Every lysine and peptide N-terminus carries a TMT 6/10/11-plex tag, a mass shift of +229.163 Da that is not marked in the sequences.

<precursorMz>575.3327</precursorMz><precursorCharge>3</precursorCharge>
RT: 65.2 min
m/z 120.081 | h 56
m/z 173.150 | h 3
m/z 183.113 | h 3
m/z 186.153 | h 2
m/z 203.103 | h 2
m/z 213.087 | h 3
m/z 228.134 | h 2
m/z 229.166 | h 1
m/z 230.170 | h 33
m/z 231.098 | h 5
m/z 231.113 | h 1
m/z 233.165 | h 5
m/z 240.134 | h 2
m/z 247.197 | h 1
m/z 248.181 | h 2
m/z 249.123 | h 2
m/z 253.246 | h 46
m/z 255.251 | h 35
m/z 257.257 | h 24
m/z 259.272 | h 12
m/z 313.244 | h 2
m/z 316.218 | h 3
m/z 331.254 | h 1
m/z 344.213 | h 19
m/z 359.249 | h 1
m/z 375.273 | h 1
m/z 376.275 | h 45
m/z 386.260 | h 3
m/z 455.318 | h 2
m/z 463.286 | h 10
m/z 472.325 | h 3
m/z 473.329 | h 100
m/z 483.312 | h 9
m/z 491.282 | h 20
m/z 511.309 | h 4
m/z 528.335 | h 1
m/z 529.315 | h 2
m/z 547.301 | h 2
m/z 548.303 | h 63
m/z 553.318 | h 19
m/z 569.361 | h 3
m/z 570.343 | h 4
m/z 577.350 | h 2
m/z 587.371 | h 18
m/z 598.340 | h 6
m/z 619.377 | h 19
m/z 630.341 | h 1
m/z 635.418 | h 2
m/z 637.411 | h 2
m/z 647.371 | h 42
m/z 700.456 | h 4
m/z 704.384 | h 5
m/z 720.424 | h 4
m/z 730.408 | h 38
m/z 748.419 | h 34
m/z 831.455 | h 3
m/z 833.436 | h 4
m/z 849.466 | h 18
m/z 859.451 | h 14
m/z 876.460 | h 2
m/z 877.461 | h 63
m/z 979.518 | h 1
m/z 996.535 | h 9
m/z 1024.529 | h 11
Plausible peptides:
  NFGVTEFINPK	0.99
Monoisotopic mass: 1722.9711 Da; Precursor error: +3.0 ppm; Intensity explained: 75%; Backbone bonds with an ion: 10 of 10; Order not fixed by the main ion series: none
Peak labels: Imm-F 120.081; int TE-CO 203.103; int TE-H2O 213.087; int IN 228.134; intact tag 230.170; int TE 231.098; a1 316.218; b1 344.213; y1-NH3 359.249; y1 376.275; y2-H2O 455.318; a2 463.286; y2 473.329; b2 491.282; b3 548.303; y3-H2O 569.361; y3-NH3 570.343; y3 587.371; a4 619.377; b4-NH3 630.341; b4 647.371; y4 700.456; a5 720.424; b5-H2O 730.408; b5 748.419; a6 849.466; b6-H2O 859.451; b6 877.461; a7 996.535; b7 1024.529

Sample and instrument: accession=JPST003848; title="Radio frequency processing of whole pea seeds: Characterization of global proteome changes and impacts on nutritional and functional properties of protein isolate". Sample species: Lathyrus oleraceus subsp. oleraceus. Sample details: material: seed protein isolate. The proteins had been digested by trypsin. The spectra were recorded on Q Exactive.